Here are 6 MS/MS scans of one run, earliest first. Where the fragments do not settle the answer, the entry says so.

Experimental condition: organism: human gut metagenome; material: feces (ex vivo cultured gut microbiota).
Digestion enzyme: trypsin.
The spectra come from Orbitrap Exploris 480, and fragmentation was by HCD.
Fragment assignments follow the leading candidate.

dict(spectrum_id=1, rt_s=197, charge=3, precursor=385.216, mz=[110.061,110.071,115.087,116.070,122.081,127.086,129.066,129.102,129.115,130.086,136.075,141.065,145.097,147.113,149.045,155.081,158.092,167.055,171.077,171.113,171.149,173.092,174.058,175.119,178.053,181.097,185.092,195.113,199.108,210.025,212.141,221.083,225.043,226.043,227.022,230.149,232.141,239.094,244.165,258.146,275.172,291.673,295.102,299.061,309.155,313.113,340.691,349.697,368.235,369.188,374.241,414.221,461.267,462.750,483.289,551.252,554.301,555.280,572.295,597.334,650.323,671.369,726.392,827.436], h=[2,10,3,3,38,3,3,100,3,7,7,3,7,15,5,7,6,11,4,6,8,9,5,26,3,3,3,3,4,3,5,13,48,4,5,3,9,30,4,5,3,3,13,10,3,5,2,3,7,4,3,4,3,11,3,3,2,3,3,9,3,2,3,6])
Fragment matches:
  110.071 Imm-H
  129.102 y1-18
  130.086 y1-17
  147.113 y1
  212.141 b2-18
  230.149 b2
  258.146 y2-17
  275.172 y2
  374.241 y3
  414.221 y7(2+)
  461.267 y4
  462.750 y8(2+)
  726.392 y6
  827.436 y7
Ranked matches:
1) TKPTQHSVQK | 90%
Molecular formula: C49H84N16O16 | Calculated monoisotopic mass: 1152.6251 Da | Matched intensity: 33%

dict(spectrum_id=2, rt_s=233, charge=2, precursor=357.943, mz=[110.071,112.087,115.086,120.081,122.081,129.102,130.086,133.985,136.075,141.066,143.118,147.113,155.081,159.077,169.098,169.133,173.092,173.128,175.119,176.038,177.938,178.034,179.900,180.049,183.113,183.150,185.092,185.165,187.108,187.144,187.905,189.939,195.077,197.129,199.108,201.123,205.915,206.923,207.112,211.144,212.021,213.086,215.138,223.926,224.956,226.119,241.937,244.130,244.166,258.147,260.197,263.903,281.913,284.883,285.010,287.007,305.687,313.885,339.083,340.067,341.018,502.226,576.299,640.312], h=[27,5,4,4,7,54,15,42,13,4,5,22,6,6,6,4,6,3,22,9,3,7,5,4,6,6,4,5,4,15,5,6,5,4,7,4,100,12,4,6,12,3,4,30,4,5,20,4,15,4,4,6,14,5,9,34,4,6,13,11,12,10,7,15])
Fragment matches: -
Ranked matches: no confident match

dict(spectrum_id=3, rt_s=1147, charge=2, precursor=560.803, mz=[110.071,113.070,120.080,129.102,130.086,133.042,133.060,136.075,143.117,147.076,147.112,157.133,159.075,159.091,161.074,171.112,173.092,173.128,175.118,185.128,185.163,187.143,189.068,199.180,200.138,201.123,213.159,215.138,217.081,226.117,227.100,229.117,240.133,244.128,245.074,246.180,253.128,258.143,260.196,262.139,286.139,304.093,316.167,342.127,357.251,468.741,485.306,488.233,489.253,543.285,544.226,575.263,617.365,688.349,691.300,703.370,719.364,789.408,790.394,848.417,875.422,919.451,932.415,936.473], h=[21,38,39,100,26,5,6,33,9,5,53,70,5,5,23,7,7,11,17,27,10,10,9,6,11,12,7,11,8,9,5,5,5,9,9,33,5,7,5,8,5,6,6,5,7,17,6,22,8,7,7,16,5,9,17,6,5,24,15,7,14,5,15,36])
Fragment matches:
  120.080 Imm-F
  129.102 y1-18
  130.086 y1-17
  147.112 y1
  157.133 a2
  185.128 b2
  246.180 y2
  468.741 y9(2+)
  617.365 y6
  703.370 b7
  789.408 y8
  875.422 b9
  919.451 y9-17
  936.473 y9
Ranked matches:
1) AIFGDKAGDVK | 85%
2) something unlisted | 15%
Molecular formula: C50H81N13O16 | Calculated monoisotopic mass: 1119.5924 Da | Matched intensity: 47%

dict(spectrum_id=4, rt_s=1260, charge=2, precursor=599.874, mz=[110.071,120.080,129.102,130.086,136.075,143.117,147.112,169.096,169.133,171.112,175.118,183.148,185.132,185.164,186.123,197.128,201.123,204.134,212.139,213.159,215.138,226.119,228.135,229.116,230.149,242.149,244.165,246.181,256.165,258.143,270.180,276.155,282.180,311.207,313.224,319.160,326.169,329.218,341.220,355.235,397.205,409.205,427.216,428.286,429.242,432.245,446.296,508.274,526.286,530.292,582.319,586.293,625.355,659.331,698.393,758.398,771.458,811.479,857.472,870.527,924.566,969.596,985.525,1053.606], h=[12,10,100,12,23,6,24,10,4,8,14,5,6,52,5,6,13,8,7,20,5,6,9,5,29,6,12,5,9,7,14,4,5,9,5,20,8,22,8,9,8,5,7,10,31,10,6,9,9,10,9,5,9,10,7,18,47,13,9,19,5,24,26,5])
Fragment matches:
  129.102 y1-18
  130.086 y1-17
  147.112 y1
  212.139 b2-18
  230.149 b2
  246.181 y2
  311.207 b3-18
  326.169 PVE internal
  329.218 b3
  427.216 PVET internal
  428.286 b4
  446.296 y4
  526.286 PVETV internal
  625.355 PVETVV internal
  771.458 y7
  870.527 y8
  969.596 y9
Ranked matches:
1) TKVVPVETVVK | 98%
Molecular formula: C55H99N13O16 | Calculated monoisotopic mass: 1197.7333 Da | Matched intensity: 41%

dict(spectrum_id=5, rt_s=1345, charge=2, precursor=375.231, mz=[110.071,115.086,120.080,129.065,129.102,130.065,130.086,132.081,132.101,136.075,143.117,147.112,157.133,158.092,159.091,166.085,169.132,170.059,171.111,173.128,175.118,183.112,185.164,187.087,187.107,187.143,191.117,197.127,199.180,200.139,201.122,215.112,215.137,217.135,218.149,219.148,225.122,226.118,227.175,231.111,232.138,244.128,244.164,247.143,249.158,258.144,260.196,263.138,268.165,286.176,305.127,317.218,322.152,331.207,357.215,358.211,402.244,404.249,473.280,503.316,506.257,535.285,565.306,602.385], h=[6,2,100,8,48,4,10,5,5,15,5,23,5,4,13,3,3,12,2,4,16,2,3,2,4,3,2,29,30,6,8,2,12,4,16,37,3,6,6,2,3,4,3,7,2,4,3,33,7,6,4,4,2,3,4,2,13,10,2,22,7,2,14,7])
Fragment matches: -
Ranked matches: unknown

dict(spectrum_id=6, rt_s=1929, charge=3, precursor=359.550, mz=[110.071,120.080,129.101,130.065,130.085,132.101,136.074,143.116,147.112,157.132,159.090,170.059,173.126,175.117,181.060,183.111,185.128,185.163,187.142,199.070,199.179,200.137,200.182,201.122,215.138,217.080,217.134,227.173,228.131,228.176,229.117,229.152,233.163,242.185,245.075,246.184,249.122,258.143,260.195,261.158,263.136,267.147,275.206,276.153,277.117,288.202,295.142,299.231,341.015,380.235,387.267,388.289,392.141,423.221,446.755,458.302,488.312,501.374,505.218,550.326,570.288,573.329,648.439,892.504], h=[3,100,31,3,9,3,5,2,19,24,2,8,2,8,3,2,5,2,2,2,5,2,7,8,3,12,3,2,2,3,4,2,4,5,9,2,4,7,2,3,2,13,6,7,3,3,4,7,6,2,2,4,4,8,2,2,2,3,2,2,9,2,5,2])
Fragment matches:
  120.080 Imm-F
  129.101 y1-18
  130.085 y1-17
  147.112 y1
  157.132 a2
  185.128 b2
  199.179 LL-28 internal
  201.122 ID-28 internal
  217.080 DE-28 internal
  227.173 LL internal
  229.117 ID internal
  233.163 FL-28 internal
  242.185 LK internal
  245.075 DE internal
  249.122 EF-28 internal
  261.158 FL internal
  275.206 y2
  277.117 EF internal
  380.235 y6-18(2+)
  388.289 y3
  392.141 DEF internal
  446.755 y7(2+)
  501.374 y4
  648.439 y5
  892.504 y7
Ranked matches:
1) AIDEFLLKK | 90%
Molecular formula: C51H85N11O14 | Calculated monoisotopic mass: 1075.6277 Da | Matched intensity: 65%